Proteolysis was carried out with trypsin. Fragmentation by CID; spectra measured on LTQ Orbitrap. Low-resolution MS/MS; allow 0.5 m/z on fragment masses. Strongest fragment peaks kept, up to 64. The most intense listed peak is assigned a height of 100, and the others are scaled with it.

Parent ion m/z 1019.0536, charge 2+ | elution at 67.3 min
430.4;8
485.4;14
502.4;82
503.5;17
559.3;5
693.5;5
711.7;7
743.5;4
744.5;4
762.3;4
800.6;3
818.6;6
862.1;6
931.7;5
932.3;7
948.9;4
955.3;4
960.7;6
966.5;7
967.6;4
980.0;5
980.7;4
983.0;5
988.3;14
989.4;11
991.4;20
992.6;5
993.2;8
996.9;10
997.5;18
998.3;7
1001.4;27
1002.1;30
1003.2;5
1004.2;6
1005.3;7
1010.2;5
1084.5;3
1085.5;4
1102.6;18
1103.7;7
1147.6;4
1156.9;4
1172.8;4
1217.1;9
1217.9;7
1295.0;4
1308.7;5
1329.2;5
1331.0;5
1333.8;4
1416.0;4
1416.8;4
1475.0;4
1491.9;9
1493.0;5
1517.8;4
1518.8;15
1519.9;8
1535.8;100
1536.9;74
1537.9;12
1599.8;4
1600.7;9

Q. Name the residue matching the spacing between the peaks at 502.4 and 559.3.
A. Difference 56.9, in line with glycine (G) (residue mass 57.0).

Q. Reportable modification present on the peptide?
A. No.

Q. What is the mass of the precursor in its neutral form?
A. 2036.093 Da, which is the difference m/z − 1.00728 multiplied by 2.

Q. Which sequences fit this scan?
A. RVMDGALFHTPTPVIINR, probability 0.90

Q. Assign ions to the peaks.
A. 1535.8 is y14 | 502.4 is b4 | 1536.9 is y14 M+1 | 503.5 is b4 M+1 | 1518.8 is y14-NH3 | 485.4 is b4-NH3 | 1519.9 is y14-NH3 M+1 | 559.3 is b5 | 693.5 is y6-H2O | 1308.7 is b12-H2O | 1147.6 is y10 | 743.5 is b7 | 1517.8 is y14-H2O

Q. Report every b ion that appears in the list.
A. b4, b5 and b7.

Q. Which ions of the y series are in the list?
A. y10 and y14.